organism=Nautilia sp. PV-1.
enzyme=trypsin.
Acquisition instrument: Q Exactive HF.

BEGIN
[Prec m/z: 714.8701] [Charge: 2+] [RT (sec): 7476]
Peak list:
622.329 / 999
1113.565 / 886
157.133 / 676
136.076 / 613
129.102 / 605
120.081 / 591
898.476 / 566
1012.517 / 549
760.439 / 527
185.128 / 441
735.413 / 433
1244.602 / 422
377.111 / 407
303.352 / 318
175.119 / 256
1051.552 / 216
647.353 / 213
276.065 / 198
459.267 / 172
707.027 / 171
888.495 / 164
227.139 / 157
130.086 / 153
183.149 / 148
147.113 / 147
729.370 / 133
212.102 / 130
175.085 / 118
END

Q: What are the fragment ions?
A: 175.119 is y1 | 459.267 is y5 | 622.329 is y6 | 735.413 is y7 | 898.476 is y8 | 1012.517 is y9 | 1113.565 is y10 | 1244.602 is y11 | 185.128 is b2 | 157.133 is a2 | 136.076 is Y immonium

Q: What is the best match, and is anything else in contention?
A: AIMTNYIYGLGGR
Chance of being right: 0.99
Other contenders: none in contention

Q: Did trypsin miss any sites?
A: None were missed.

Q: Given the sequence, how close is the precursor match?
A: From the calculated m/z, 714.8688, an error of +1.8 ppm follows.